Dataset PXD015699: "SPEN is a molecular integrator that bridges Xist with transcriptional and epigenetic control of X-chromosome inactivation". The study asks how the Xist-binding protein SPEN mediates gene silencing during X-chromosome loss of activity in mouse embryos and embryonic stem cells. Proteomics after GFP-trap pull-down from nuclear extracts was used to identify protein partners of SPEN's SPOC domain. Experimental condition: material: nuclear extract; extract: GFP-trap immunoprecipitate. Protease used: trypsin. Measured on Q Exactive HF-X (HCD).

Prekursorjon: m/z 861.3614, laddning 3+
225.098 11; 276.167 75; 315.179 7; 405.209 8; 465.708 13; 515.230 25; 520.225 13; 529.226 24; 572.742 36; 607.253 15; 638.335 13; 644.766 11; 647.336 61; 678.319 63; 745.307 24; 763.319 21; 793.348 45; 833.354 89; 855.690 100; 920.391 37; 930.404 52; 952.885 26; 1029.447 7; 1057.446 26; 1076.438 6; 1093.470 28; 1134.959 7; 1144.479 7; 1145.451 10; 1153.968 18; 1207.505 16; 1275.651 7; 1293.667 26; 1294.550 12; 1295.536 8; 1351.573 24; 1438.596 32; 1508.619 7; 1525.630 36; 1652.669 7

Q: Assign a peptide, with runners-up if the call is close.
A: GTRGSQMDSHSSGSNYHDSWETR, high, 99%

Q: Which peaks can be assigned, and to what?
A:
int(SH) 225.098
y(2) 276.167
b(3) 315.179
y(3) 405.209
y(7)^2 465.708
b(10)-H2O^2 520.225
b(10)^2 529.226
b(11)^2 572.742
b(12)-H2O^2 607.253
b(13)^2 644.766
y(5) 678.319
b(15)^2 745.307
y(13)^2 763.319
y(6) 793.348
b(8) 833.354
prec-NH3^3 855.690
b(9) 920.391
y(7) 930.404
b(18)^2 952.885
a(10) 1029.447
b(10) 1057.446
y(8)-NH3 1076.438
y(8) 1093.470
b(11) 1144.479
b(21)-NH3^2 1145.451
b(21)^2 1153.968
y(9) 1207.505
y(10) 1294.550
y(11) 1351.573
y(12) 1438.596
y(13)-NH3 1508.619
y(13) 1525.630
b(16) 1652.669

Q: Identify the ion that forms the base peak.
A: You are looking at prec-NH3^3 at m/z 855.690, which corresponds to the whole peptide after loss of ammonia.

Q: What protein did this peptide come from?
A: Zinc finger CCCH domain-containing protein 13 (Zc3h13, E9Q784), residues 638 to 660.